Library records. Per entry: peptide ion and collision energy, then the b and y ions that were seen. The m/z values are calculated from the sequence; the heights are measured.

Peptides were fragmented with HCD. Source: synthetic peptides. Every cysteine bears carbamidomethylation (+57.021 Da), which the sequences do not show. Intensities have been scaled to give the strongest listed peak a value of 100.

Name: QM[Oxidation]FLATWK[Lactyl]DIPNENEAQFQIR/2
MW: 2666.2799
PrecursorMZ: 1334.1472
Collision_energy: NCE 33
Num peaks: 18
175.119 16 y1
276.101 17 b2
288.203 7 y2
416.262 6 y3
423.170 13 b3
536.254 7 b4
563.330 11 y4
607.291 5 b5
691.389 6 y5
762.426 14 y6
891.468 6 y7
1005.511 10 y8
1134.554 4 y9
1248.597 4 y10
1345.650 100 y11
1458.734 23 y12
1573.760 12 y13
1773.877 11 y14

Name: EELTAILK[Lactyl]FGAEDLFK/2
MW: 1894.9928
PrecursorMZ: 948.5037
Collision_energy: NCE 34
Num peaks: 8
147.113 100 y1
259.092 36 b2
294.181 23 y2
722.372 30 y6
779.393 31 y7
926.462 41 y8
1126.578 26 y9
1239.662 26 y10

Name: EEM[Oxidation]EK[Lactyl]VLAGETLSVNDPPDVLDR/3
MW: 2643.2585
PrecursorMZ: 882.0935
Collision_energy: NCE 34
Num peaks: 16
175.119 20 y1
259.092 4 b2
290.146 3 y2
357.693 2 y6^2+
403.230 5 y3
406.219 19 y7^2+
502.298 8 y4
617.325 4 y5
714.378 14 y6
811.431 100 y7
926.458 6 y8
947.439 2 b7
1040.501 13 y9
1139.569 5 y10
1226.601 9 y11
1339.685 1 y12

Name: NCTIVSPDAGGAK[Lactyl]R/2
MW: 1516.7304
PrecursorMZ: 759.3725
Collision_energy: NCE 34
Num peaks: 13
175.119 8 y1
375.235 1 y2
422.220 3 y8^2+
465.736 2 y9^2+
503.294 3 y4
560.315 6 y5
631.352 45 y6
746.379 7 y7
843.432 71 y8
930.464 100 y9
1029.532 94 y10
1142.616 29 y11
1243.664 33 y12

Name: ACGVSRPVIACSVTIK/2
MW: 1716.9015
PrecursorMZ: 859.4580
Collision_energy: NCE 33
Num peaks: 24
147.113 100 y1
232.075 50 b2
260.197 69 y2
289.096 29 b3
361.245 77 y3
388.165 16 b4
460.313 10 y4
470.755 31 b9^2+
506.274 32 b10^2+
586.289 41 b11^2+
629.805 20 b12^2+
631.298 42 b6
707.376 12 y6
729.863 34 b14^2+
778.413 9 y7
827.419 42 b8
940.503 77 b9
1011.540 79 b10
1087.618 31 y10
1171.571 37 b11
1258.603 57 b12
1357.672 57 b13
1458.719 91 b14
1571.803 25 b15

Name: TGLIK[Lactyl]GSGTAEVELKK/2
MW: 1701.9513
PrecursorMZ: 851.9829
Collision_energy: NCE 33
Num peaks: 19
147.113 13 y1
159.076 9 b2
272.160 85 b3
275.208 9 y2
385.245 14 b4
388.292 9 y3
517.334 15 y4
585.361 6 b5
616.403 9 y5
659.864 10 y12^2+
716.406 5 y13^2+
745.445 3 y6
816.483 6 y7
917.530 5 y8
974.552 13 y9
1061.584 18 y10
1118.605 100 y11
1318.721 59 y12
1431.805 7 y13